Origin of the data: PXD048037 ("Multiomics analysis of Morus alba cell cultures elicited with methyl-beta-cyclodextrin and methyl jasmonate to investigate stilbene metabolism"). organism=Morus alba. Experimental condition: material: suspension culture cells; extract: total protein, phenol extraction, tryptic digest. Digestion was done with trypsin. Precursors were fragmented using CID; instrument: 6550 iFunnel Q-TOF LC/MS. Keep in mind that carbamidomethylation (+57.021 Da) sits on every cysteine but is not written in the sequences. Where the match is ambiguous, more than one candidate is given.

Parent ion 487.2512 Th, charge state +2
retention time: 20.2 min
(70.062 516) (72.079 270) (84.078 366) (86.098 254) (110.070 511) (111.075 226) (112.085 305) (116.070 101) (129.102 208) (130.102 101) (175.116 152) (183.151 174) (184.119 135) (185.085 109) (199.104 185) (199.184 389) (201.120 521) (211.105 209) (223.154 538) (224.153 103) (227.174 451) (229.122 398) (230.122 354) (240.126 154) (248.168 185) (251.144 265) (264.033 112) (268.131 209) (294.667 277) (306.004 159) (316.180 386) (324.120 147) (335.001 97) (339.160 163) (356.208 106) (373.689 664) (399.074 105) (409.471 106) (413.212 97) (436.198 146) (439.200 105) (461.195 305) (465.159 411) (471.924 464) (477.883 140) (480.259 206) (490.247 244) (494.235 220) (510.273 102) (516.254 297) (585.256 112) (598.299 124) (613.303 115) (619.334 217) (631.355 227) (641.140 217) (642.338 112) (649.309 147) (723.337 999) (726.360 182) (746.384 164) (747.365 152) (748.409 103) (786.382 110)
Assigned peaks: 86.098 -> L/I immonium, 110.070 -> H immonium, 175.116 -> y1, 223.154 -> a2, 480.259 -> y4, 494.235 -> b4, 723.337 -> y6
Assignment: HLQDAFSR (80%)